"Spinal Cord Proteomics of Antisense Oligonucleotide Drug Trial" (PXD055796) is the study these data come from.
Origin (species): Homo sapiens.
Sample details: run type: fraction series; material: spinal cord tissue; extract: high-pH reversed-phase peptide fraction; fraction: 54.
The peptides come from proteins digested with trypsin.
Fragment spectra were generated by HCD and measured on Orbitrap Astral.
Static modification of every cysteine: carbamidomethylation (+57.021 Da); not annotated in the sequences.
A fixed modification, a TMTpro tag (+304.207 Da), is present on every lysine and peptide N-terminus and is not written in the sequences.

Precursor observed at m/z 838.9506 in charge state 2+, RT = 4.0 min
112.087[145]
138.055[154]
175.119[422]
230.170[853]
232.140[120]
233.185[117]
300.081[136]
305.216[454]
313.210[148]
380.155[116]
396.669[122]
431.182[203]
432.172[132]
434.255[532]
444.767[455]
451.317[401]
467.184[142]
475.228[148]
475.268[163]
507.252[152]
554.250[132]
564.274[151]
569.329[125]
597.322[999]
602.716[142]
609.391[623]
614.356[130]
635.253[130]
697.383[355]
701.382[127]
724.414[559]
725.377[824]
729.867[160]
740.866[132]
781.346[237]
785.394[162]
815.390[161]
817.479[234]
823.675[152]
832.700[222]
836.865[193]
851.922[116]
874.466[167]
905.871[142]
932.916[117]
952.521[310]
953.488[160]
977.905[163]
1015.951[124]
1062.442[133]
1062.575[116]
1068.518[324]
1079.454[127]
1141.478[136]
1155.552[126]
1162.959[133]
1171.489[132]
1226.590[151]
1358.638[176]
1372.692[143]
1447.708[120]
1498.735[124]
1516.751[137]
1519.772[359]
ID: EYQLN[+0.9840]DSAK - 99%
Modified residues: deamidation on N5; Elemental formula: C61[13C]14H119N13[15N]4O25; Mass error: -2.8 ppm; Share of listed intensity explained: 41%; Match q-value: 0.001; From protein: Guanine nucleotide-binding protein G(o) subunit alpha (GNAO1, P09471); Taxon: Homo sapiens; Residues the ladder does not order: L4-N5
Interpreted peaks: {"305.216": "intact tag", "434.255": "b1", "451.317": "y1", "569.329": "a2", "597.322": "b2", "609.391": "y3", "697.383": "a3", "724.414": "y4", "725.377": "b3", "952.521": "y6", "953.488": "b5", "1062.575": "y7-18", "1068.518": "b6", "1155.552": "b7", "1226.590": "b8"}